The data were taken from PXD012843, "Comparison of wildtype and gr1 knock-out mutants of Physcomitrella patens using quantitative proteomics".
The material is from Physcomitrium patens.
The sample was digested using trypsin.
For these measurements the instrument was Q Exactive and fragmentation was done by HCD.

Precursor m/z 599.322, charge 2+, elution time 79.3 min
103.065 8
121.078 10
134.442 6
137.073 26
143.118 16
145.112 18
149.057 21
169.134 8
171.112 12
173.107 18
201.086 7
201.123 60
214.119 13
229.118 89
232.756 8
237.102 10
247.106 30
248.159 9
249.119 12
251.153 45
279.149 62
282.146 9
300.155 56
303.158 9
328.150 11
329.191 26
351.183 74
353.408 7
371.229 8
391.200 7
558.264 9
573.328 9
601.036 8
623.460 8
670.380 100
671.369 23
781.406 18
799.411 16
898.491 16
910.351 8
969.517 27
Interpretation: VEAVEPPVETK, probability 99%
Mods: none; Molecular formula: C53H88N12O19; Calculated monoisotopic mass: 1196.6289 Da; Intensity explained: 47%; Cleavages seen: 6 of 10; Protein's organism: Physcomitrium patens; Neutral mass: 1196.629 Da
Annotated peaks:
103.065 8 none
121.078 10 none
134.442 6 none
137.073 26 none
143.118 16 internal-AV-CO
145.112 18 none
149.057 21 none
169.134 8 none
171.112 12 internal-AV
173.107 18 none
201.086 7 internal-EA
201.123 60 a2
214.119 13 none
229.118 89 b2
232.756 8 none
237.102 10 none
247.106 30 none
248.159 9 y2
249.119 12 none
251.153 45 none
279.149 62 none
282.146 9 b3-H2O
300.155 56 b3
303.158 9 none
328.150 11 none
329.191 26 none
351.183 74 none
353.408 7 none
371.229 8 none
391.200 7 none
558.264 9 none
573.328 9 y5
601.036 8 none
623.460 8 none
670.380 100 y6
671.369 23 none
781.406 18 y7-H2O
799.411 16 y7
898.491 16 y8
910.351 8 none
969.517 27 y9